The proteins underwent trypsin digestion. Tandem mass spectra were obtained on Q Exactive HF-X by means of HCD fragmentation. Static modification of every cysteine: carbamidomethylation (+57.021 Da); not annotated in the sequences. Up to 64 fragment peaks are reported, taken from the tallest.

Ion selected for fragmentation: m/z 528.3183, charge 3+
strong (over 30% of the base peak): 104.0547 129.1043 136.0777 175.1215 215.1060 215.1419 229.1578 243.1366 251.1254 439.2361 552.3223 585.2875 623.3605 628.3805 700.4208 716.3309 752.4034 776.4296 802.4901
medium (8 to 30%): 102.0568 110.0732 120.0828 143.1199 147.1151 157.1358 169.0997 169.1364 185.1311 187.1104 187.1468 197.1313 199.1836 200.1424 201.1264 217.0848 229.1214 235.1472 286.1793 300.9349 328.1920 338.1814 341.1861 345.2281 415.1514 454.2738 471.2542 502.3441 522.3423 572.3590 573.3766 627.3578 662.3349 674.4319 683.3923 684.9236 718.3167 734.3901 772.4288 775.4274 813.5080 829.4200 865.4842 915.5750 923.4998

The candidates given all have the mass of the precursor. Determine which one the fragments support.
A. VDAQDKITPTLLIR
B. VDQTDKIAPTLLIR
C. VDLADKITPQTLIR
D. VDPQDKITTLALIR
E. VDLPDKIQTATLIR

Candidate E: VDLPDKIQTATLIR. The counts of b and y ions that match are 4 for A, 3 for B, 6 for C, 4 for D and 11 for E.

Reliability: high, 99%
What each peak is: 175.1215 -> y1 +R; 502.3441 -> y4 +TLI; 573.3766 -> y5 +A; 674.4319 -> y6 +T; 802.4901 -> y7 +Q; 915.5750 -> y8 +I; 522.3423 -> y9^2 +K; 628.3805 -> y11^2 +PD; 684.9236 -> y12^2 +L; 215.1060 -> b2 +VD; 328.1920 -> b3 +L; 187.1104 -> a2